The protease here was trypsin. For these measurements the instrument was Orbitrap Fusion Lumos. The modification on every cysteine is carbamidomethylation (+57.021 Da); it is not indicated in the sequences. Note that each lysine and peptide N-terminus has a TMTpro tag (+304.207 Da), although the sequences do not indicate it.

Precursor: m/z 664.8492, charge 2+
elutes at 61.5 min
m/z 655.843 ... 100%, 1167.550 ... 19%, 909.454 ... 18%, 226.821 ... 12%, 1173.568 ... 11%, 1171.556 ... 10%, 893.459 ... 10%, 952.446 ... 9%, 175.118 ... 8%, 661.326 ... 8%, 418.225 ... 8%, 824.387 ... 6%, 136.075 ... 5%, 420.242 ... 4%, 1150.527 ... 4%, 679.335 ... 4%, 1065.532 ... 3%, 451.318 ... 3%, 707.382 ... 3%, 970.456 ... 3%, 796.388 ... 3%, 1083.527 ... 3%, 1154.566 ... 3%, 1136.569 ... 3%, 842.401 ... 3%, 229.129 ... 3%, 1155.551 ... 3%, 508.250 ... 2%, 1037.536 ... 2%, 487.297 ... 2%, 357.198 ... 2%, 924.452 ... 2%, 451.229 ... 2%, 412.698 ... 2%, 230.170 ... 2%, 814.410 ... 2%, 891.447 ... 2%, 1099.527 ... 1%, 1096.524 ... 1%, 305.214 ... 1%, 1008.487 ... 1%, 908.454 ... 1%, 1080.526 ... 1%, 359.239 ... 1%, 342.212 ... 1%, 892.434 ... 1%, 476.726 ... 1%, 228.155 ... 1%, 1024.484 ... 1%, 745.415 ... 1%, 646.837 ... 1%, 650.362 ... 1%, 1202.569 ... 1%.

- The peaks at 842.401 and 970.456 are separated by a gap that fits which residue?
  Here the gap is 128.055, a match for glutamine (Q) with its residue mass of 128.059.

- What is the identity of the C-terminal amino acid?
  The residue is arginine (R).

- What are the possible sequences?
  DW(ox)GYQLAR (0.90)

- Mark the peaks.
  655.843 (p-H2O++); 909.454 (y7); 952.446 (b5-H2O); 175.118 (y1); 661.326 (b3-H2O); 824.387 (b4-H2O); 136.075 (imm(Y)); 420.242 (b1); 679.335 (b3); 1065.532 (b6-H2O); 707.382 (y6); 970.456 (b5); 1136.569 (b7-H2O); 842.401 (b4); 229.129 (y2-NH3); 487.297 (y4); 305.214 (tag ion); 359.239 (y3); 342.212 (y3-NH3); 892.434 (y7-NH3); 650.362 (y5)

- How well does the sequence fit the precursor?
  The m/z should be 664.8495 in theory, so the error is -0.5 ppm.